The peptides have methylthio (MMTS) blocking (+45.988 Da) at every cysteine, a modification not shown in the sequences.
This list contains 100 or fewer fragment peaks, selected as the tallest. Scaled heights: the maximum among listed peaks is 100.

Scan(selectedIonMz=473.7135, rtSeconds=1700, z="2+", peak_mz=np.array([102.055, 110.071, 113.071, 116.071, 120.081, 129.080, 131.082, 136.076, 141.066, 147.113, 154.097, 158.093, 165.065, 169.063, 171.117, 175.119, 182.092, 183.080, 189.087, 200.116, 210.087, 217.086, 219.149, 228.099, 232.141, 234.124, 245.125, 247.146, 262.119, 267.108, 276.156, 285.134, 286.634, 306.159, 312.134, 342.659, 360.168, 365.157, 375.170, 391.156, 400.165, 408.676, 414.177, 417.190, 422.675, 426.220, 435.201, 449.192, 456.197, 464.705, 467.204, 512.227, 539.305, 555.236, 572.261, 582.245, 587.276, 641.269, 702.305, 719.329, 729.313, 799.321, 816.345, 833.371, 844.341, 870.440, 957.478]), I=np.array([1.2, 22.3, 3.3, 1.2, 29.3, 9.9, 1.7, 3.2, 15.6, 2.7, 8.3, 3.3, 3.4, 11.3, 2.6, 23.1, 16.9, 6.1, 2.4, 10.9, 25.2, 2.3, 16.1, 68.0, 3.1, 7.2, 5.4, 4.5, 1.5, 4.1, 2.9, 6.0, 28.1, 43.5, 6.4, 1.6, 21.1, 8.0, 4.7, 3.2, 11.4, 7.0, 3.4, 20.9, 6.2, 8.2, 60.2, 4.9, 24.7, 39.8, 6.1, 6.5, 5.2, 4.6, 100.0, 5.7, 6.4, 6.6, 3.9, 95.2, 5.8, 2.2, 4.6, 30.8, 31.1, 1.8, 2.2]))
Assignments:
mz,ion
175.119,y_1 +R
306.159,y_2 +M
435.201,y_3 +E
572.261,y_4 +H
286.634,y_4^2
719.329,y_5 +F
360.168,y_5^2
833.371,y_6 +N
417.190,y_6^2
228.099,b_2 +(ac)-AN
375.170,b_3 +F
512.227,b_4 +H
641.269,b_5 +E
158.093,y_1-17
555.236,y_4-17
702.305,y_5-17
816.345,y_6-17
408.676,y_6-17^2
210.087,b_2-18
312.134,b_5-18^2
464.705,p-18^2
234.124,internal NF-28
262.119,internal NF
267.108,internal HE
285.134,internal FH
414.177,internal FHE
102.055,imm(E)
110.071,imm(H)
120.081,imm(F)
Interpretation: (ac)-ANFHEMR, highly likely
Molecular formula: C40H59N13O12S | Explained intensity: 72% | Bonds covered: 6 of 6

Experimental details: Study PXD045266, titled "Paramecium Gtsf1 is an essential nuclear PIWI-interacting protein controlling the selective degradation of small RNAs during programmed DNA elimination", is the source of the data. Sample species: Paramecium triaurelia. The sample: strain: 51; material: whole cells; time: about 1.5 h before onset of autogamy; extract: anti-FLAG immunoprecipitation. The protease used was trypsin. Instrument | LTQ Orbitrap Elite.